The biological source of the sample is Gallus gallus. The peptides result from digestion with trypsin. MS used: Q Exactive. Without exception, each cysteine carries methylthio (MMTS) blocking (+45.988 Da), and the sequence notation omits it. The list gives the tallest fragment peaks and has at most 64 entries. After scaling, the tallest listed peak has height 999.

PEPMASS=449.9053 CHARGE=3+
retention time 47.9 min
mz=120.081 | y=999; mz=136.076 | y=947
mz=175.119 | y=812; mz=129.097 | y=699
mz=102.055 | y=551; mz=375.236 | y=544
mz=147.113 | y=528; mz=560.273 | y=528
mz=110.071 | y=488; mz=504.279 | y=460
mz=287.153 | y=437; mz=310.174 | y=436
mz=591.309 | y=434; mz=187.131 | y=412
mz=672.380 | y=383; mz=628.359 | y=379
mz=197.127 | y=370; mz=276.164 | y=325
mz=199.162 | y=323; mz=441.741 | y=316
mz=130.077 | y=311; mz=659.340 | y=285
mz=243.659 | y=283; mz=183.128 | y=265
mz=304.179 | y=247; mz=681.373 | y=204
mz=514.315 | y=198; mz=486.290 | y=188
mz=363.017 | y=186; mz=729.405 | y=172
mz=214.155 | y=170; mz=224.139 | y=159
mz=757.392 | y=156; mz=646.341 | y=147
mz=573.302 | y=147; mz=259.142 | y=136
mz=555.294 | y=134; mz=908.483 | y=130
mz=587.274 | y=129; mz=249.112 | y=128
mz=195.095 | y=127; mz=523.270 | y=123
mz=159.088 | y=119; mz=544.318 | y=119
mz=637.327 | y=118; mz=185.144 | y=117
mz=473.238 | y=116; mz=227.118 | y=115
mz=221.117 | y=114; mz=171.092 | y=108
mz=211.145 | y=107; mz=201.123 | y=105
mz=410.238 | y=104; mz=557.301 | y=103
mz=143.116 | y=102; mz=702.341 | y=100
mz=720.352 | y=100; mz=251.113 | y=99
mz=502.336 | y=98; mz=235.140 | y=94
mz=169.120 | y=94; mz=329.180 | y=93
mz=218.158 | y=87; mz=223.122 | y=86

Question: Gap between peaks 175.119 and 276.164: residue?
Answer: The peaks are 101.045 apart, matching threonine (T) with residue mass 101.048.

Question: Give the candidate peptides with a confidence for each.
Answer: FRPLNESEVTR [0.99]

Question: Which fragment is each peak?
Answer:
- imm(E), 102.055
- imm(F), 120.081
- y(1), 175.119
- y(2)-17, 259.142
- y(2), 276.164
- b(2)-17, 287.153
- b(2), 304.179
- y(3), 375.236
- y(4), 504.279
- b(4), 514.315
- y(5)-18, 573.302
- y(5), 591.309
- b(5), 628.359
- y(6)-18, 702.341
- y(6), 720.352
- a(6), 729.405
- b(6), 757.392

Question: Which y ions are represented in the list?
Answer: y1, y2, y3, y4, y5 and y6.

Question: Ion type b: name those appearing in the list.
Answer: b2, b4, b5 and b6.

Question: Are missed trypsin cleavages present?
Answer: No site was missed.

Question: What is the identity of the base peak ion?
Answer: Peak at m/z 120.081, assigned imm(F): the immonium ion of phenylalanine.